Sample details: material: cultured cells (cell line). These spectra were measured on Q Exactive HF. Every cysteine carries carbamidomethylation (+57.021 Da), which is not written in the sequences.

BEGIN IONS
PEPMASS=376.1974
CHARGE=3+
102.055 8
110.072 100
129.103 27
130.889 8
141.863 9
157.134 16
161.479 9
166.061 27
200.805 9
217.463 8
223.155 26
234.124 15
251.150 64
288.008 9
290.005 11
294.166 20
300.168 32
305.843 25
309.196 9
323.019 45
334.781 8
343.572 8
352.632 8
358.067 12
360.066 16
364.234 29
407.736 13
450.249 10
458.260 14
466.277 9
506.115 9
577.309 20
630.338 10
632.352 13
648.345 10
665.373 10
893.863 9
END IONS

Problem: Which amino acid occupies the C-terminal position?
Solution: That is lysine (K).

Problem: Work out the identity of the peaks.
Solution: 251.150 b2, 364.234 b3, 129.103 y1-H2O, 466.277 y4-H3PO4, 665.373 y6-H3PO4, 458.260 y8-H3PO4++, 632.352 b6-H3PO4, 223.155 a2, 450.249 HLAQ internal, 110.072 H immonium

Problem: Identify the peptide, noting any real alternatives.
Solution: IHLAQS(ph)LHK, probability 0.99

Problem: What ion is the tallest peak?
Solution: Assignment for m/z 110.072: H immonium, i.e. the immonium ion of histidine.

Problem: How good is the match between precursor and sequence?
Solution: The error is +0.7 ppm, given a calculated m/z of 376.1971.

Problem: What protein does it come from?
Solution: Exportin-2 (CSE1L, P55060), residues 926 to 934.

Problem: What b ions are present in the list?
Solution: b2 and b3.